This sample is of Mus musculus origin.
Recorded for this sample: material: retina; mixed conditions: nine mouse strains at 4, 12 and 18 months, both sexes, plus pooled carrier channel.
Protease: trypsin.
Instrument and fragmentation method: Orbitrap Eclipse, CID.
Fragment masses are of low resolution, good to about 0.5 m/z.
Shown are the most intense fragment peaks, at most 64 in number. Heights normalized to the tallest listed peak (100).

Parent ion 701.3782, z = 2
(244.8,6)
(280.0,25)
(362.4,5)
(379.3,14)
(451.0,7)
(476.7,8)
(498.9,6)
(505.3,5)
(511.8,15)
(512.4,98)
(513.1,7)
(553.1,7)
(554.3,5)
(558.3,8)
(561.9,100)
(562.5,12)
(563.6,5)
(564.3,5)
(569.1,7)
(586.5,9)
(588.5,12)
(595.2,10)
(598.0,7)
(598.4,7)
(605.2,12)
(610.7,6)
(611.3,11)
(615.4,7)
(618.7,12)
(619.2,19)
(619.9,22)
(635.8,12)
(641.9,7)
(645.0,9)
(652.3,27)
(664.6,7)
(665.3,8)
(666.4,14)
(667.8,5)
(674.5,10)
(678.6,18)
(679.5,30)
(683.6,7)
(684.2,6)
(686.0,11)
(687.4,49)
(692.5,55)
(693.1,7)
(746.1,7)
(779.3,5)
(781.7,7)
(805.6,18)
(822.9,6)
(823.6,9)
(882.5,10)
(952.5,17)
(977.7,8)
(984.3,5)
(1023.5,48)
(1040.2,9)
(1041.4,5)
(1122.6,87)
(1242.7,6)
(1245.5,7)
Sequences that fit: {"[+304.2071]-NWSLFAVNF": 0.99}
Modified residues: a TMTpro tag on the N-terminus
Precursor error: +0.4 ppm
Cleavages seen: 5 of 8
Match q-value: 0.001
Taxon: Mus musculus
Precursor neutral mass: 1400.742 Da
Cleavage: one end was not made by the enzyme
Stretches of unproven order: N1-W2, S3-L4, N8-F9
Fragment ions:
(244.8,6) "?"
(280.0,25) "y2+"
(362.4,5) "?"
(379.3,14) "y3+"
(451.0,7) "?"
(476.7,8) "?"
(498.9,6) "?"
(505.3,5) "?"
(511.8,15) "?"
(512.4,98) "?"
(513.1,7) "?"
(553.1,7) "?"
(554.3,5) "?"
(558.3,8) "?"
(561.9,100) "?"
(562.5,12) "?"
(563.6,5) "?"
(564.3,5) "?"
(569.1,7) "?"
(586.5,9) "?"
(588.5,12) "?"
(595.2,10) "?"
(598.0,7) "?"
(598.4,7) "?"
(605.2,12) "b2+"
(610.7,6) "?"
(611.3,11) "?"
(615.4,7) "?"
(618.7,12) "?"
(619.2,19) "?"
(619.9,22) "?"
(635.8,12) "?"
(641.9,7) "?"
(645.0,9) "?"
(652.3,27) "?"
(664.6,7) "?"
(665.3,8) "?"
(666.4,14) "?"
(667.8,5) "?"
(674.5,10) "b3-H2O+"
(678.6,18) "?"
(679.5,30) "?"
(683.6,7) "?"
(684.2,6) "?"
(686.0,11) "?"
(687.4,49) "?"
(692.5,55) "?"
(693.1,7) "?"
(746.1,7) "?"
(779.3,5) "y7-H2O+"
(781.7,7) "?"
(805.6,18) "b4+"
(822.9,6) "?"
(823.6,9) "?"
(882.5,10) "?"
(952.5,17) "b5+"
(977.7,8) "?"
(984.3,5) "?"
(1023.5,48) "b6+"
(1040.2,9) "?"
(1041.4,5) "?"
(1122.6,87) "b7+"
(1242.7,6) "?"
(1245.5,7) "?"